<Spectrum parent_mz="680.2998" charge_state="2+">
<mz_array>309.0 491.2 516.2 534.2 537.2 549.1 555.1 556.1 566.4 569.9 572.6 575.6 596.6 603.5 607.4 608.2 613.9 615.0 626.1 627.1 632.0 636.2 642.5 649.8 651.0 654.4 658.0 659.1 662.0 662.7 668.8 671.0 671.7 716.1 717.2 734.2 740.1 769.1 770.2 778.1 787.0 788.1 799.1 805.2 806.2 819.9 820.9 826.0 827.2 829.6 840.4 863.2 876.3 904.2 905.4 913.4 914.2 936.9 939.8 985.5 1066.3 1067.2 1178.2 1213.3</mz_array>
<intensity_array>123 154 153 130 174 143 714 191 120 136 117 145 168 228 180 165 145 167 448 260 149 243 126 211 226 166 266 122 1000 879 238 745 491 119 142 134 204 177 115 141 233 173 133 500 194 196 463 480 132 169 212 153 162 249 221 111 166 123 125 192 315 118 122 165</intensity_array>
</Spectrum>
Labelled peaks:
555.1: y(5)
626.1: y(6) +A
826.0: y(8) +SL
913.4: y(9) +S
734.2: b(7)
805.2: b(8) +A
1066.3: b(11) +GGF
1213.3: b(12) +M(+15.99)
516.2: b(5)-18
716.1: b(7)-18
671.0: p-18^2
556.1: y(5) 13C
806.2: b(8) 13C
827.2: y(8) 13C
1067.2: b(11) 13C
Proposed peptide: DMSLSSLAGGFM(+15.99)Q
How sure: 0.99
Molecular formula: C56H90N14O21S2 | Monoisotopic mass: 1358.5846 Da | Precursor error: +0.3 ppm | Intensity explained: 30% | Backbone bonds with an ion: 6 of 12 | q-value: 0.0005 | Protein match: indole-3-glycerol-phosphate synthase (KP509_04G019000, A0A8T2UYH4) | Taxon: Ceratopteris richardii | Precursor neutral mass: 1358.585 Da | Order not shown by the fragments: D1-L4, S6-L7, G9-F11

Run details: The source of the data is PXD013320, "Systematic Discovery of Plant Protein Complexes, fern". Organism(s): Ceratopteris richardii. Experimental condition: run type: fraction series; material: frond extract; extract: native extract, size exclusion chromatography. The enzyme used for digestion was trypsin. Data acquired on Orbitrap Fusion. Low-resolution MS/MS; allow 0.5 m/z on fragment masses.